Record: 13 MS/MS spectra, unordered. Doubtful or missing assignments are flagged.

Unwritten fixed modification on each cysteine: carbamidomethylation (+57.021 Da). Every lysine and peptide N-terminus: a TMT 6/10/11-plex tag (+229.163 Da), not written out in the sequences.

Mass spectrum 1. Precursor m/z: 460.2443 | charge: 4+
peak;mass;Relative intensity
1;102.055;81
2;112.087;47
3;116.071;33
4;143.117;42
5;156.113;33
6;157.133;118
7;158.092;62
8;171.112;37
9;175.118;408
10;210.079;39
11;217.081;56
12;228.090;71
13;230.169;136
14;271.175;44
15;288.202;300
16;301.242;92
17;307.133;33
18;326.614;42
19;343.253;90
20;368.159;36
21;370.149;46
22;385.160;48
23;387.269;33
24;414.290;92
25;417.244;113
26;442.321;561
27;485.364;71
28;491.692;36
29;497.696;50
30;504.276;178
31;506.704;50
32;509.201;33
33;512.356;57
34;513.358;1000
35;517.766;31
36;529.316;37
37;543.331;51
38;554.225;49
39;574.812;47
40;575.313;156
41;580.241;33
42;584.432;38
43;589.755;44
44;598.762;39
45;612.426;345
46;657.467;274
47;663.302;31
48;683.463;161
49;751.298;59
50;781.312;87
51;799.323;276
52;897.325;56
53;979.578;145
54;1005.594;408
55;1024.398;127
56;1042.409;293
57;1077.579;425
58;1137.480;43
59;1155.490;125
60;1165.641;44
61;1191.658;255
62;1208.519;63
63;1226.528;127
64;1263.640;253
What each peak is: {"immonium E": 102.055, "immonium R-17": 112.087, "int AV-28": 143.117, "y1-17": 158.092, "int AV": 171.112, "y1": 175.118, "int SE": 217.081, "whole tag": 230.169, "y2-17": 271.175, "y2": 288.202, "a1": 301.242, "y3": 417.244, "b2": 442.321, "a3": 485.364, "y4": 504.276, "b3": 513.358, "y5": 575.313, "a4": 584.432, "b4": 612.426, "y13(2+)": 663.302, "b5": 683.463, "y8-17": 897.325, "y10-18": 1024.398, "y10": 1042.409, "b9": 1077.579, "y11-18": 1137.480, "y11": 1155.490, "y12-18": 1208.519, "y12": 1226.528, "b11": 1263.640}
What it could be:
* VLAVAIGADADASELR with a calcium ion in place of two protons (+37.947 Da) (unlocalised)	fairly confident, 90%
Taxon: Nematostella vectensis | Measured neutral mass: 1836.948 Da

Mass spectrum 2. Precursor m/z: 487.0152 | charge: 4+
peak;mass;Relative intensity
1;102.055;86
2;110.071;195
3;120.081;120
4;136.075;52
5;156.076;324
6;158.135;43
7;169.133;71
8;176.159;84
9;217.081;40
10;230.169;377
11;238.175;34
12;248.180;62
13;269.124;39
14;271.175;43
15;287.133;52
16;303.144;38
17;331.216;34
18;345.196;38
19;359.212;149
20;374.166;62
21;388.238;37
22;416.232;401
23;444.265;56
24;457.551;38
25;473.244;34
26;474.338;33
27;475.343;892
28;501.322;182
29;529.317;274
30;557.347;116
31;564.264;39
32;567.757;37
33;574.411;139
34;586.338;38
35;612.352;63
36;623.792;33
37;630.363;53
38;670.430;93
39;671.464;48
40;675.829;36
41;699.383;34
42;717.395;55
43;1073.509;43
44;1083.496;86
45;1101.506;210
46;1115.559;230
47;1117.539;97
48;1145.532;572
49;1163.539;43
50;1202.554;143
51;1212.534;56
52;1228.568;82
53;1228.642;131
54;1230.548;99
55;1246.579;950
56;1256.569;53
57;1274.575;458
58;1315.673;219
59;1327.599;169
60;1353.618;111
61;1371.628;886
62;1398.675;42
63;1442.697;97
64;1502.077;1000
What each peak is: {"immonium E": 102.055, "immonium Y": 136.075, "whole tag": 230.169, "y2(2+)": 238.175, "a1": 331.216, "b1": 359.212, "a2": 388.238, "b2": 416.232, "y2": 475.343, "a3": 501.322, "b3": 529.317, "y3": 574.411, "b4-18": 612.352, "b4": 630.363, "y4": 671.464, "b5-18": 699.383, "b5": 717.395, "y7": 1115.559, "y8": 1228.642, "a9": 1246.579, "b9-18": 1256.569, "b9": 1274.575, "y9": 1315.673, "b10-18": 1353.618, "b10": 1371.628}
What it could be:
* EGLTSIYNEPVVK with a calcium ion in place of two protons (+37.947 Da) (unlocalised)	fairly confident, 90%
Taxon: Nematostella vectensis | Measured neutral mass: 1944.032 Da

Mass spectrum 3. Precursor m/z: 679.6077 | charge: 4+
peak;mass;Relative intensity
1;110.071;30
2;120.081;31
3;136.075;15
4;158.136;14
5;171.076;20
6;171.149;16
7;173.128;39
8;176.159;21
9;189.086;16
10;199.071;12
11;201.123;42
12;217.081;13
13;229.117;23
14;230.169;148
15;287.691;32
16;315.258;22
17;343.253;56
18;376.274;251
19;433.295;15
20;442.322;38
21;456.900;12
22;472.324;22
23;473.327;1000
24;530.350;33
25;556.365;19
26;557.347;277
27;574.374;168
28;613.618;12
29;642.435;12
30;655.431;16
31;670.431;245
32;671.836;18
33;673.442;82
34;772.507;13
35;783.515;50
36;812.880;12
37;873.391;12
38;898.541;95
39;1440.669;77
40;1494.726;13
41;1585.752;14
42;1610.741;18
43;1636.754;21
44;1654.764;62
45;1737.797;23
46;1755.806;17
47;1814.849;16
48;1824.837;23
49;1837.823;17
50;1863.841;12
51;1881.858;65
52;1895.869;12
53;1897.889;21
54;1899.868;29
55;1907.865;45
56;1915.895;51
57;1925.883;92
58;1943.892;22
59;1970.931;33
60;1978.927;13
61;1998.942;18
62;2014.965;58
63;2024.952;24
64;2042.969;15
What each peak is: {"int TS-18": 171.076, "int TV-28": 173.128, "int TS": 189.086, "int DT-18": 199.071, "int TV": 201.123, "int DT": 217.081, "int DL": 229.117, "whole tag": 230.169, "y3(2+)": 287.691, "a1": 315.258, "b1": 343.253, "y1": 376.274, "b2": 442.322, "y2": 473.327, "y3-18": 556.365, "b3": 557.347, "y3": 574.374, "a4": 642.435, "y4-18": 655.431, "b4": 670.431, "y4": 673.442, "y5": 772.507, "b5": 783.515, "b6": 898.541, "b12": 1440.669, "b14-18": 1636.754, "b14": 1654.764, "b15-18": 1737.797, "b15": 1755.806, "b16-18": 1824.837, "a17": 1915.895, "b17-18": 1925.883, "b17": 1943.892, "a18": 2014.965, "b18-18": 2024.952, "b18": 2042.969}
What it could be:
* IVDLIDTSGSGDVDTSTVVTPK, carrying a potassium ion in place of a proton (+37.956 Da) at an undetermined site	fairly confident, 90%
Taxon: Nematostella vectensis | Measured neutral mass: 2714.402 Da

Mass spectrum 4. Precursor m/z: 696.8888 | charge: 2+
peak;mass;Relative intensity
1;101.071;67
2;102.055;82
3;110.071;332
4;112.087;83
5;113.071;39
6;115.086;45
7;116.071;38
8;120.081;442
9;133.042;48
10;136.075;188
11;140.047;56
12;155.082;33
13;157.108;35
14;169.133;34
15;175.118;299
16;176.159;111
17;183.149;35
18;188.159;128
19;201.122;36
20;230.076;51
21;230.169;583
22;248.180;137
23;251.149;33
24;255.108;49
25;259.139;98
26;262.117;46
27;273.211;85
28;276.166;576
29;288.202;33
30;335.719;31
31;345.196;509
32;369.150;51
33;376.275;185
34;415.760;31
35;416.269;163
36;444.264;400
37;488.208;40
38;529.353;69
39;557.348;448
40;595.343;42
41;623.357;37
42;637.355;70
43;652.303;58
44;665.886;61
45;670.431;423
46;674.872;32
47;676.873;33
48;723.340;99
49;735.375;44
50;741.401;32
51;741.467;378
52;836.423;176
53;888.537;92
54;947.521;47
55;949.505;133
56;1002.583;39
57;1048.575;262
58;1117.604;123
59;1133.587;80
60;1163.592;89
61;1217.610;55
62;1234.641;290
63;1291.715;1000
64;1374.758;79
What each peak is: {"y1-18": 102.055, "immonium R-17": 112.087, "immonium F": 120.081, "int ND": 230.076, "whole tag": 230.169, "y2-17": 259.139, "int FN": 262.117, "y2": 276.166, "b1": 345.196, "a2": 416.269, "b2": 444.264, "y4-17": 488.208, "a3": 529.353, "b3": 557.348, "b9(2+)": 637.355, "y5": 652.303, "b4": 670.431, "y6": 723.340, "b5": 741.467, "y7": 836.423, "b6": 888.537, "y8": 949.505, "b7": 1002.583, "y9": 1048.575, "b8": 1117.604}
What it could be:
* DVILAFNDRT	confident, 99%
Elemental formula: C59[13C]4H102N15[15N]O19 | Monoisotopic mass: 1391.7612 Da | Taxon: Nematostella vectensis | Measured neutral mass: 1391.763 Da | Peptide ends: one end was not made by the enzyme | Residues the ladder does not order: none

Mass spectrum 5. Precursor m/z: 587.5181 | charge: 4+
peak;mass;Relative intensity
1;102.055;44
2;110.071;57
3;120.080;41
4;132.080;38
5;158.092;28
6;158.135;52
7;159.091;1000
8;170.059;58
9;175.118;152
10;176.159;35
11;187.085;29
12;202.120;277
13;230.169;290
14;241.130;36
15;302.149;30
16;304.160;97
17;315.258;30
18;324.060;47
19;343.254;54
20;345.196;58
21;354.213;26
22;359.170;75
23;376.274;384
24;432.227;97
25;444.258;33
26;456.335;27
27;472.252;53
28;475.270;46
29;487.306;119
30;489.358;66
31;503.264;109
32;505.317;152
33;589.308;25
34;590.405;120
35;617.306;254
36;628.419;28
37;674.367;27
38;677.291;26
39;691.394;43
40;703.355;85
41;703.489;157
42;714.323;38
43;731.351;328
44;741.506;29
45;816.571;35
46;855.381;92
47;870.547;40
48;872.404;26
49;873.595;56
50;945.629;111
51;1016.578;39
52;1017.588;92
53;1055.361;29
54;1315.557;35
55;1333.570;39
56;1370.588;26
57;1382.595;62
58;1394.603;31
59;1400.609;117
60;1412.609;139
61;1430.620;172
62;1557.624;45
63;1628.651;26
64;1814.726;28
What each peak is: nothing assigned
What it could be: no confident match
Measured neutral mass: 2346.043 Da

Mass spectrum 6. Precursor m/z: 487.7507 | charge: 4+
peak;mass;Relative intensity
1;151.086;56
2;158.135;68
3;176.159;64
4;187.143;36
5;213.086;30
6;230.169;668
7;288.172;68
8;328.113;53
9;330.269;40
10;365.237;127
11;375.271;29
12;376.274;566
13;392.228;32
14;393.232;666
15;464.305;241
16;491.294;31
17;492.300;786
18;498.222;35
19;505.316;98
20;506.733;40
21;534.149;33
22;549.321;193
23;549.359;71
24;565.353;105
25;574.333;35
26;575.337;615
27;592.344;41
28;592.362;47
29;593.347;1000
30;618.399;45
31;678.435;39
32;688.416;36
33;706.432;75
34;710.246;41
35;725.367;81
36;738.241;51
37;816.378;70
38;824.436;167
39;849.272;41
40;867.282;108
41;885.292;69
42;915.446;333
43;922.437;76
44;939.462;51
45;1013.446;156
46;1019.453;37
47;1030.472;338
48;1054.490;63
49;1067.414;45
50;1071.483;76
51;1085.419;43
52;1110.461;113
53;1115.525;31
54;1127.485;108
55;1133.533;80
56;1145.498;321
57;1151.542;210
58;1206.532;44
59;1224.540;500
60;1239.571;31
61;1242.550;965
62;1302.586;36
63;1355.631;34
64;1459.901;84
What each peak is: {"int PD": 213.086, "whole tag": 230.169, "a1": 365.237, "y1": 376.274, "b1": 393.232, "a2": 464.305, "b2": 492.300, "y2": 505.316, "y6-18(2+)": 506.733, "a3": 565.353, "b3-18": 575.337, "b3": 593.347, "y3": 618.399, "a4": 678.435, "b4-18": 688.416, "b4": 706.432, "int PDD[Cation:Ca]VCL": 738.241, "y6-17": 1013.446, "y6": 1030.472, "b7": 1071.483, "y7-18": 1127.485, "y7": 1145.498, "y8-18": 1224.540, "y8": 1242.550, "y9": 1355.631}
What it could be:
* YVTLPDDVCLEK with a calcium ion in place of two protons (+37.947 Da) (unlocalised)	fairly confident, 90%
Taxon: Nematostella vectensis | Measured neutral mass: 1946.974 Da

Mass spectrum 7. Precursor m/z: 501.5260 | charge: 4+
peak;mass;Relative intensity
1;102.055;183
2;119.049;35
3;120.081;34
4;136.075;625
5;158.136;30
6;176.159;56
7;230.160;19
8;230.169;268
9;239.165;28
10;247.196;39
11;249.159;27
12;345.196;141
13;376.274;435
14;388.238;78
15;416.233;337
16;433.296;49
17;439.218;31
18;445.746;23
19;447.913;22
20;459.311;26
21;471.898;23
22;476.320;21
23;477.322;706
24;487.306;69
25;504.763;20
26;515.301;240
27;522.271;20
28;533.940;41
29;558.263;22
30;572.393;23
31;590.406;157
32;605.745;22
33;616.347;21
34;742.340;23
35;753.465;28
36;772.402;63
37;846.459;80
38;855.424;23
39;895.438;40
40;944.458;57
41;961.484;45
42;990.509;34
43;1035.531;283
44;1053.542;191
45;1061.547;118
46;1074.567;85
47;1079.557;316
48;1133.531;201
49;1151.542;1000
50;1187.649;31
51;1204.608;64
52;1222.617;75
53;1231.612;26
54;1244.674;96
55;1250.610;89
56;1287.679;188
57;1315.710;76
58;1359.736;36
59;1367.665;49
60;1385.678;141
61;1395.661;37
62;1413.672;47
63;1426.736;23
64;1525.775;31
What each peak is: {"immonium E": 102.055, "immonium Y": 136.075, "y2-18(2+)": 230.160, "whole tag": 230.169, "y2(2+)": 239.165, "b1": 345.196, "y1": 376.274, "a2": 388.238, "b2": 416.233, "y2-18": 459.311, "y2": 477.322, "a3": 487.306, "b3": 515.301, "y3-18": 572.393, "y3": 590.406, "y8(2+)": 616.347, "y4": 753.465, "b6": 772.402, "b9-18": 1133.531, "b9": 1151.542, "a10": 1222.617, "b10": 1250.610, "y10": 1359.736, "a11": 1385.678, "b11-18": 1395.661, "b11": 1413.672}
What it could be:
* DAVEAGILDVYLTK + a calcium ion in place of two protons (+37.947 Da) (site open)	fairly confident, 90%
Taxon: Nematostella vectensis | Measured neutral mass: 2002.075 Da

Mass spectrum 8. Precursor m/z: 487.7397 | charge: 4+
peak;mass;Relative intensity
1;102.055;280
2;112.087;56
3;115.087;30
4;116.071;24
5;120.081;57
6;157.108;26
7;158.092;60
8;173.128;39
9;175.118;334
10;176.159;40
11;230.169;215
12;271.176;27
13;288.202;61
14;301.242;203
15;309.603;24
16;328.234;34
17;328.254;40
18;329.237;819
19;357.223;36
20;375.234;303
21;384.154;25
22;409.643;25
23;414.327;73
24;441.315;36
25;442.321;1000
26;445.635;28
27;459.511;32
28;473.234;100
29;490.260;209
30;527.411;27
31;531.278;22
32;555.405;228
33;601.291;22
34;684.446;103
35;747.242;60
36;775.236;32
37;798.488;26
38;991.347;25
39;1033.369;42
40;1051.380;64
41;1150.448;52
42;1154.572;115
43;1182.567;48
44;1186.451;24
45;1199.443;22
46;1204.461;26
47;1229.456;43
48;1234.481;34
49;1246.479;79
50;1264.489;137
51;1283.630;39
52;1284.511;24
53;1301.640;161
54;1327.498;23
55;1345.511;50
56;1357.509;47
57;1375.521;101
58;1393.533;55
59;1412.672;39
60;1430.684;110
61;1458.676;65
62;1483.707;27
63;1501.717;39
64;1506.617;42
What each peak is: {"immonium E": 102.055, "immonium R-17": 112.087, "immonium F": 120.081, "y1-18": 157.108, "y1-17": 158.092, "y1": 175.118, "whole tag": 230.169, "y2-17": 271.176, "y2": 288.202, "a1": 301.242, "b1": 329.237, "y3-18": 357.223, "y3": 375.234, "a2": 414.327, "b2": 442.321, "y4-17": 473.234, "y4": 490.260, "a3": 527.411, "b3": 555.405, "b4": 684.446, "b5": 798.488, "y8-18": 1033.369, "y8": 1051.380, "y9": 1150.448, "y10-18": 1246.479, "y10": 1264.489, "y11-18": 1375.521, "y11": 1393.533, "a10": 1430.684, "b10": 1458.676, "y12": 1506.617}
What it could be:
* VLLENVSCFEDSLR + a calcium ion in place of two protons (+37.947 Da) (site open)	fairly confident, 90%
Taxon: Nematostella vectensis | Measured neutral mass: 1946.930 Da

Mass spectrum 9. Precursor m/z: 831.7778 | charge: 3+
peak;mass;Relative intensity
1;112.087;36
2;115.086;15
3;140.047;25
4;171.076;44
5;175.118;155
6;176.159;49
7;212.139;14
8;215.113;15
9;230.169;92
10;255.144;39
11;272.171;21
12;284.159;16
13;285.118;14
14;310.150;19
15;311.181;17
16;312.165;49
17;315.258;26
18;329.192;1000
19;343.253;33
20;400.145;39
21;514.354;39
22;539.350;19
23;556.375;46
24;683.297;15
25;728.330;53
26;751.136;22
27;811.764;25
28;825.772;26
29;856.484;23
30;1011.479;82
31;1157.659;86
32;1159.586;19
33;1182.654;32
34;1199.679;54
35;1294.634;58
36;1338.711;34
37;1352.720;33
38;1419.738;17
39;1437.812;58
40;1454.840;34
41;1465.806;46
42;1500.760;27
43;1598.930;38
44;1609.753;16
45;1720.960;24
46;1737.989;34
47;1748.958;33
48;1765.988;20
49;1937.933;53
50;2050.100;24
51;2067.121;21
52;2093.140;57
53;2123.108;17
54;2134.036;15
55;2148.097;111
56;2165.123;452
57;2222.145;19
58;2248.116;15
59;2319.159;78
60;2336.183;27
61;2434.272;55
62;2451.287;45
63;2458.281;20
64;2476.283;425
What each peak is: {"immonium R-17": 112.087, "int P[Oxidation]G": 171.076, "y1": 175.118, "whole tag": 230.169, "y2-17": 255.144, "y2": 272.171, "int P[Oxidation]GI": 284.159, "int P[Oxidation]GN": 285.118, "y3-18": 311.181, "y3-17": 312.165, "a1": 315.258, "y3": 329.192, "b1": 343.253, "int P[Oxidation]GND": 400.145, "b3-17": 539.350, "b3": 556.375, "y7": 728.330, "prec-18(3+)": 825.772, "b6-17": 856.484, "y10": 1011.479, "b9-17": 1182.654, "b9": 1199.679, "y13": 1294.634, "b11-17": 1352.720, "b12-17": 1465.806, "a15": 1737.989, "b15-17": 1748.958, "b15": 1765.988, "y19": 1937.933, "b18": 2050.100, "y21-17": 2134.036, "b19-17": 2148.097, "b19": 2165.123, "b20": 2222.145}
What it could be:
* IGRP[Oxidation]GFP[Oxidation]GRP[Oxidation]GIP[Oxidation]GLP[Oxidation]GNDGPR	tentative, 40%
* none of these	tentative, 60%
Measured neutral mass: 2492.312 Da

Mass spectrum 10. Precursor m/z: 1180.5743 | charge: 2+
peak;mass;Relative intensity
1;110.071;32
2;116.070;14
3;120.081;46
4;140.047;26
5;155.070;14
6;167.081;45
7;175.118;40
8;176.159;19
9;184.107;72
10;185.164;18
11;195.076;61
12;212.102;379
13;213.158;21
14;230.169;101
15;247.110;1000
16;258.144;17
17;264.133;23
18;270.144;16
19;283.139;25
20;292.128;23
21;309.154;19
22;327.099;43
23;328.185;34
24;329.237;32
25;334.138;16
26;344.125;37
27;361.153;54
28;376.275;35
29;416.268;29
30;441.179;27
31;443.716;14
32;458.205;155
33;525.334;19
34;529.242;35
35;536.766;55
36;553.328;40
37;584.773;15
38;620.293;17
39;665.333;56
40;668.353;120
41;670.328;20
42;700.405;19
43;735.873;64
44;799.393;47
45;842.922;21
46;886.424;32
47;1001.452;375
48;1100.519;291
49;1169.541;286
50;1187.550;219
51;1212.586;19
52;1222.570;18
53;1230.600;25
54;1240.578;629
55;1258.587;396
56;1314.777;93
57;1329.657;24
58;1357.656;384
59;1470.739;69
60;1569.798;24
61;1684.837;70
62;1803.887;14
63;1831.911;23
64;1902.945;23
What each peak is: {"immonium H": 110.071, "immonium F": 120.081, "int PN-28": 184.107, "int VL-28": 185.164, "int PN": 212.102, "int VL": 213.158, "whole tag": 230.169, "y2": 247.110, "int VSA": 258.144, "int APN": 283.139, "int PNP": 309.154, "int LVD": 328.185, "b1": 329.237, "int DFA": 334.138, "y3-17": 344.125, "y3": 361.153, "b2": 416.268, "y4-17": 441.179, "y4": 458.205, "a3": 525.334, "y5": 529.242, "b3": 553.328, "b4": 668.353, "b11-18(2+)": 670.328, "b12(2+)": 735.873, "b5": 799.393, "b14(2+)": 842.922, "b6": 886.424, "b7": 1001.452, "b8": 1100.519, "b9-18": 1169.541, "b9": 1187.550, "a10": 1230.600, "b10-18": 1240.578, "b10": 1258.587, "a11": 1329.657, "b11": 1357.656, "b12": 1470.739, "b13": 1569.798, "b14": 1684.837, "b15": 1831.911, "b16": 1902.945}
What it could be:
* VSHDMSDVSAVLVDFAPNPM	confident, 99%
Elemental formula: C100[13C]4H163N24[15N]O33S2 | Monoisotopic mass: 2359.1391 Da | Taxon: Nematostella vectensis | Measured neutral mass: 2359.134 Da | Peptide ends: one end was not made by the enzyme | Residues the ladder does not order: P19-M20

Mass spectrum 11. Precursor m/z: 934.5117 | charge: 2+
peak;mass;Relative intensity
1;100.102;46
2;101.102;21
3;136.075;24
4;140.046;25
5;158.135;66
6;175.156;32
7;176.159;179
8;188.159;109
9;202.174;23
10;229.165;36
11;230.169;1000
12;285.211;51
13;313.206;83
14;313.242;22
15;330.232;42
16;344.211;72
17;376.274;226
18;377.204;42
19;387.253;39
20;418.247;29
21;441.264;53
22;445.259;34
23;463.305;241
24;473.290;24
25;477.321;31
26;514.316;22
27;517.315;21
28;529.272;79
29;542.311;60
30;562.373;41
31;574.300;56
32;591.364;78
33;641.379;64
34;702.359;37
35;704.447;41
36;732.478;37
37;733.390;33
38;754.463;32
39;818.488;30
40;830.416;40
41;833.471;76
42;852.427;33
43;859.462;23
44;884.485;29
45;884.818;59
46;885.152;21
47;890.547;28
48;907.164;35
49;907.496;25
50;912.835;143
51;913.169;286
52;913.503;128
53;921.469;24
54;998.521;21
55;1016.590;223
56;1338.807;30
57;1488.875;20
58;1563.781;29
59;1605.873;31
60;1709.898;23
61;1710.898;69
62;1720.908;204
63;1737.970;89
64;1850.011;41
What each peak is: {"whole tag": 230.169, "b1": 344.211, "y1": 376.274, "b2": 445.259, "y2": 463.305, "y3": 562.373, "b3": 574.300, "b4": 702.359, "y5": 732.478, "b5": 830.416, "y7": 890.547}
What it could be:
* NTEQQFSAGLVSK picked at isotope +1	tentative, 60%
* NTEQQ[Deamidated]FSAGLVSK	doubtful, 30%
A deamidated peptide is hard to tell from a heavier isotope of the unmodified one.
Taxon: Nematostella vectensis | Measured neutral mass: 1867.009 Da (M+1 peak)

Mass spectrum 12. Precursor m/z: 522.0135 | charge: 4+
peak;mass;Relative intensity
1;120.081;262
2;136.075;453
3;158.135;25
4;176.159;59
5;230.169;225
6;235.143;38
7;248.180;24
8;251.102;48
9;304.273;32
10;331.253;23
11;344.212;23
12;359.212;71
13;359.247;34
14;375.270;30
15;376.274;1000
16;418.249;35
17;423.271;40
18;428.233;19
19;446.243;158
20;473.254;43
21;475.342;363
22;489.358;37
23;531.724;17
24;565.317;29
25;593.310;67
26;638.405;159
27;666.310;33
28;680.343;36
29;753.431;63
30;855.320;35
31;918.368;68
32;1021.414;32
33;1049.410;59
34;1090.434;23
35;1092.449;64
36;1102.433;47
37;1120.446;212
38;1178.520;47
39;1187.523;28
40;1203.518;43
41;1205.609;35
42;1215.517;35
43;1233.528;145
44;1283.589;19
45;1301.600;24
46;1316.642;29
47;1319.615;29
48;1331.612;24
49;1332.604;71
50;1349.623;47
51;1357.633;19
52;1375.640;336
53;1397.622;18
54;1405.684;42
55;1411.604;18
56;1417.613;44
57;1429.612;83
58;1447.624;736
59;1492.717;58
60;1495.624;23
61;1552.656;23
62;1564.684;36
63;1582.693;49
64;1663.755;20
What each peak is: {"immonium F": 120.081, "immonium Y": 136.075, "whole tag": 230.169, "b1": 359.212, "y1-17": 359.247, "y1": 376.274, "a2": 418.249, "b2-18": 428.233, "b2": 446.243, "y2": 475.342, "a3": 565.317, "b3": 593.310, "y3": 638.405, "b4": 680.343, "y4": 753.431, "b6": 918.368, "a7": 1021.414, "b7": 1049.410, "a8": 1092.449, "b8-18": 1102.433, "b8": 1120.446, "b9-18": 1215.517, "b9": 1233.528, "y9-18": 1316.642, "b10": 1332.604, "y10": 1405.684, "b11-18": 1429.612, "b11": 1447.624, "y11": 1492.717}
What it could be:
* ESFSAEMALVDYVK and a calcium ion in place of two protons (+37.947 Da), position not fixed by the fragments	fairly confident, 90%
Taxon: Nematostella vectensis | Measured neutral mass: 2084.025 Da

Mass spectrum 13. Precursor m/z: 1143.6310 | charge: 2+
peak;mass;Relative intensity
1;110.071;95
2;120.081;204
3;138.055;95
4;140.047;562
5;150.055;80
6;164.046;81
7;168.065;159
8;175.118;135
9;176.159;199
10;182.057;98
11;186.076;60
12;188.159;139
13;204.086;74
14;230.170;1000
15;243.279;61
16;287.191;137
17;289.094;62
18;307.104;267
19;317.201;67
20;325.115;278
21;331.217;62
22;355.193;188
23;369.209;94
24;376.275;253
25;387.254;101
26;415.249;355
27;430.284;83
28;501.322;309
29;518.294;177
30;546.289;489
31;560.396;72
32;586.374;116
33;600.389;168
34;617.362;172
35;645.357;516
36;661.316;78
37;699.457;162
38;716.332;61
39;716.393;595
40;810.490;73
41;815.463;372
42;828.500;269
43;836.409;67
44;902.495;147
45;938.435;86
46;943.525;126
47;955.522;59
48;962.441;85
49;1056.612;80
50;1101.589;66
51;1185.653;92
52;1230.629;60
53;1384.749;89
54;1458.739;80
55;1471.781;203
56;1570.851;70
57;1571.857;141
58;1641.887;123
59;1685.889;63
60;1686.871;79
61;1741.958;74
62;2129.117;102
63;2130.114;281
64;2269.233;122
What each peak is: {"whole tag": 230.170, "b1": 287.191, "y1": 376.275, "a2": 387.254, "b2": 415.249, "a3": 518.294, "b3": 546.289, "y3": 586.374, "a4": 617.362, "b4": 645.357, "y4": 699.457, "b5": 716.393, "y5-18": 810.490, "b6": 815.463, "y5": 828.500, "b7": 902.495, "y6": 943.525, "b8-18": 955.522, "y7": 1056.612, "b9": 1101.589, "y8": 1185.653, "b10": 1230.629, "y10": 1384.749, "b12": 1458.739, "y11": 1471.781, "y12": 1570.851, "y13": 1641.887}
What it could be:
* GQMVAVSAQELDELD[Dehydrated]LK	fairly confident, 85%
* none of these	doubtful, 15%
Elemental formula: C94[13C]8H170N22[15N]2O32S | Monoisotopic mass: 2285.2343 Da | Taxon: Nematostella vectensis | Measured neutral mass: 2285.247 Da | Residues the ladder does not order: A8-Q9, D15-L16

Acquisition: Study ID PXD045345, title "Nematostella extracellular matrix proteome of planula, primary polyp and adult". Organism(s): Nematostella vectensis. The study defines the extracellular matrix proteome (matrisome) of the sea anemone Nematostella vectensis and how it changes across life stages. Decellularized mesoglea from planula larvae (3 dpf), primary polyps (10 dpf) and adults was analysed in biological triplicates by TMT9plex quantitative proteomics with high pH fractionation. Proteins were subjected to digestion with trypsin. Data acquired on Q Exactive.